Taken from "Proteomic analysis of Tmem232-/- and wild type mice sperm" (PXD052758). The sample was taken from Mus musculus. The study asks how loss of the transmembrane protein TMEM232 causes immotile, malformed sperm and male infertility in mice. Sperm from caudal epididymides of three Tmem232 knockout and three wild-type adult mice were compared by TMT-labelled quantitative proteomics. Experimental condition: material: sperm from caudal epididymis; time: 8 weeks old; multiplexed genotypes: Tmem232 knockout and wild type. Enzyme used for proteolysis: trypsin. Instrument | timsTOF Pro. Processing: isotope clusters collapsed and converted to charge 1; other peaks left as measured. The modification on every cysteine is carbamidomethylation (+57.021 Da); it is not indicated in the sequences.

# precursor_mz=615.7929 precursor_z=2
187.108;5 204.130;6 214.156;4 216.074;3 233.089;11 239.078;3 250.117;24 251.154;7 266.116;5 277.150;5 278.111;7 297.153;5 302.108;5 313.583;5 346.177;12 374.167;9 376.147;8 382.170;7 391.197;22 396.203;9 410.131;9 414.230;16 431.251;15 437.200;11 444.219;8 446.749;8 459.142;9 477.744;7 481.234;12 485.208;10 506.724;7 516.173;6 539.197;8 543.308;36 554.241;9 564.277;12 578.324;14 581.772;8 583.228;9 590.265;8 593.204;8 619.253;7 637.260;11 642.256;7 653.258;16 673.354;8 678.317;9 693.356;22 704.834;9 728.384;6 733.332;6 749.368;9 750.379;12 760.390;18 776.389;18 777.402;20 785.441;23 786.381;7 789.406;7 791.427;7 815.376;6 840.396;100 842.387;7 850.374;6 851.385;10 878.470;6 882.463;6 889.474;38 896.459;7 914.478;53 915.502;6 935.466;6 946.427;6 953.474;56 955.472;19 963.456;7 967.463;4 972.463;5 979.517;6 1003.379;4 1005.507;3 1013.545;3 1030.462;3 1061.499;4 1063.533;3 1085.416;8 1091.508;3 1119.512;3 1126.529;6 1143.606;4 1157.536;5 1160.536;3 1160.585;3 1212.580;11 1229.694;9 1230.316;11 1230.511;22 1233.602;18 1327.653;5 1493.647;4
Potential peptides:
  NYIM(+15.99)DFQVGK	almost certain
Mods: oxidation on M4; Molecular formula: C55H83N13O17S; Error: -3.1 ppm; Bonds covered: 5 of 9; Neutral mass: 1229.571 Da
Assigned peaks: y2 +GK 204.130, y5 +FQV 578.324, y6 +D 693.356, y7 +M(+15.99) 840.396, y8 +I 953.474, b2 +NY 278.111, b3 +I 391.197, b5 +M(+15.99)D 653.258, y2-NH3 187.108, y4-NH3 414.230, y7-CH4SO 776.389, y8-CH4SO 889.474, y8-H2O 935.466, b3-NH3 374.167, b8-CH4SO 963.456, a2 250.117